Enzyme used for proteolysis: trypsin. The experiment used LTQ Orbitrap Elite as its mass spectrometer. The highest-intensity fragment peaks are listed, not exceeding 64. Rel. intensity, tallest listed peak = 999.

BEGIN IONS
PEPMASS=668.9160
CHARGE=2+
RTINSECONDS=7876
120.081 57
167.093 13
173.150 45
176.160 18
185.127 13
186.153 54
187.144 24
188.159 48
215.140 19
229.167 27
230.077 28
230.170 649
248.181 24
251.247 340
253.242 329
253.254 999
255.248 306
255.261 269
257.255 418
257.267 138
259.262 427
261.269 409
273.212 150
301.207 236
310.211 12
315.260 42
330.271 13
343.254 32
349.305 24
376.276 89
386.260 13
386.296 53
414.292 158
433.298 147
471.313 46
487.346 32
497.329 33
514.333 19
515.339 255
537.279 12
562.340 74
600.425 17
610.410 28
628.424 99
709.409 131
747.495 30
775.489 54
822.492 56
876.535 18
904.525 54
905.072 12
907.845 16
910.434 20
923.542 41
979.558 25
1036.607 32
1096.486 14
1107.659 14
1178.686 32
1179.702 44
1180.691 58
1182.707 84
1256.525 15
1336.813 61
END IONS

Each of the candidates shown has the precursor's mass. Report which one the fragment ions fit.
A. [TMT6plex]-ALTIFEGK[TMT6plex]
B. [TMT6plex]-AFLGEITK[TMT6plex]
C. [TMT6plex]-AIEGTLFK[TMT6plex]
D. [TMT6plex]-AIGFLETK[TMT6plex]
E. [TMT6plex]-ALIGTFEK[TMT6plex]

Chosen: A ([TMT6plex]-ALTIFEGK[TMT6plex]). In terms of matched b and y ions, the counts are 11 for A, 3 for B, 5 for C, 6 for D and 5 for E.

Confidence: secure
Peak identities: Imm-F (120.081) | cleaved tag (230.170) | a1 (273.212) | b1 (301.207) | y1 (376.276) | a2 (386.296) | b2 (414.292) | y2 (433.298) | a3 (487.346) | b3-H2O (497.329) | b3 (515.339) | y3 (562.340) | a4 (600.425) | b4-H2O (610.410) | b4 (628.424) | y4 (709.409) | a5 (747.495) | b5 (775.489) | y5 (822.492) | y6 (923.542)